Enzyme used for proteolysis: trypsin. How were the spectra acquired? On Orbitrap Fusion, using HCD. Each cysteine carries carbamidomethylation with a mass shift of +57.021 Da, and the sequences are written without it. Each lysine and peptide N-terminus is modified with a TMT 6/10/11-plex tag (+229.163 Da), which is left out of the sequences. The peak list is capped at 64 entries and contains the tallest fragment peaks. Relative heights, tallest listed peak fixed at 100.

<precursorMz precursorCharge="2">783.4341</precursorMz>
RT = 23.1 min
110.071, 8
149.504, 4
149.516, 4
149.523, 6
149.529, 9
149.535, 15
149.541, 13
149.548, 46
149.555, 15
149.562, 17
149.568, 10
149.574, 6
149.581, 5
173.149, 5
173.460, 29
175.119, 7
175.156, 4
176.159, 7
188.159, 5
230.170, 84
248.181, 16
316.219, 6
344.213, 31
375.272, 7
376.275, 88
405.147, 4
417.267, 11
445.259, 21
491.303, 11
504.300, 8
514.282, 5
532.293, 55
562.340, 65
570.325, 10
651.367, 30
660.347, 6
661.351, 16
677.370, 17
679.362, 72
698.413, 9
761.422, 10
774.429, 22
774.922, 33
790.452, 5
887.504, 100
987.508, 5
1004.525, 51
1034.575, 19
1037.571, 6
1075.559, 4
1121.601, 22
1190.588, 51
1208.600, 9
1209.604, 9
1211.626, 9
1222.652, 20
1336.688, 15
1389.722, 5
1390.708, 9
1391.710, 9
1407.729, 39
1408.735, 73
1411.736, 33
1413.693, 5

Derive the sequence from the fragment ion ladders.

Given a precursor m/z of 783.4341 and a charge of 2+, the neutral mass equals 1564.854 Da.

The y series goes from the C-terminus, and its starting value is water plus a proton (19.018):
y1 376.275: +357.257 = K(+229.16)
y2 491.303: +115.028 = D
y3 562.340: +71.037 = A
y4 677.370: +115.030 = D
y5 790.452: +113.082 = L/I
y6 887.504: +97.052 = P
y7 1034.575: +147.071 = F
y8 1121.601: +87.026 = S
y9 1222.652: +101.051 = T
The whole peptide (MH+) lies 343.21 above the last y ion, matching N with the terminal +229.16

In the b series, reading runs from the N-terminus and begins at a proton (1.007):
b1 344.213: +343.206 = N with the terminal +229.16
b2 445.259: +101.046 = T
b3 532.293: +87.034 = S
b4 679.362: +147.069 = F
b(n) 1004.525: +325.163 = a gap, not read here
b(n) 1075.559: +71.034 = A
b(n) 1190.588: +115.029 = D
What is left from the last b ion to MH+ less water: 357.26 = K(+229.16)

Calculated mass 1564.850 Da; matched peptide NTSFPLDADK. Caveat: nothing in these steps tells L from I.

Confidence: almost certain, 99%
Ion assignments:
- y1, 376.275
- y2, 491.303
- y3, 562.340
- y4, 677.370
- y5, 790.452
- y6, 887.504
- y7, 1034.575
- y8, 1121.601
- y9, 1222.652
- b1, 344.213
- b2, 445.259
- b3, 532.293
- b4, 679.362
- b7, 1004.525
- b8, 1075.559
- b9, 1190.588
- y4-NH3, 660.347
- b3-H2O, 514.282
- b4-H2O, 661.351
- a1, 316.219
- a2, 417.267
- a3, 504.300
- a4, 651.367
- precursor-H2O^2, 774.429
- precursor-NH3^2, 774.922
- whole tag, 230.170